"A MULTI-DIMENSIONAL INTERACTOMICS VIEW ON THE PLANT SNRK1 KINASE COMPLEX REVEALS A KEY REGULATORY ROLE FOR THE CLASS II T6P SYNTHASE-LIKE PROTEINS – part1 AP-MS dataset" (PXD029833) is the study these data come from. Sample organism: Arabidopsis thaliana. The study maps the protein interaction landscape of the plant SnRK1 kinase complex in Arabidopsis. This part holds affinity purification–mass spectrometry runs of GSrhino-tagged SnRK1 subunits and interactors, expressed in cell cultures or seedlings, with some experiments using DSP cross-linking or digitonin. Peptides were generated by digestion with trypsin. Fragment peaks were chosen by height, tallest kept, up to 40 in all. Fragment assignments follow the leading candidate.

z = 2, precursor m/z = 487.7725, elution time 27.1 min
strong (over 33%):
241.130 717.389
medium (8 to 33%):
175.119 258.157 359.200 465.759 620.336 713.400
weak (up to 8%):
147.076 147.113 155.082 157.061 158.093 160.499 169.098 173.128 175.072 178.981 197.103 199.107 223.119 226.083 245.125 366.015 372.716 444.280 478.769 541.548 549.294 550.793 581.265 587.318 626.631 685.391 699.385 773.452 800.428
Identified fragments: 147.076 is int(SS-CO), 157.061 is int(SS-H2O), 158.093 is y1-NH3, 169.098 is int(PA), 175.072 is int(SS), 175.119 is y1, 241.130 is b2-NH3, 245.125 is y2-NH3, 258.157 is b2, 359.200 is y7++, 478.769 is precursor-H2O++, 549.294 is y5, 620.336 is y6, 699.385 is y7-H2O, 713.400 is b7, 717.389 is y7, 800.428 is b8
Call: TRPASSLSR
Certainty: confident
Also possible: -
Molecular formula: C39H71N15O14
Precursor error: -0.0 ppm
Matched intensity: 80%
Backbone bonds with an ion: 5 of 8
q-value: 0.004
Observed mass: 973.530 Da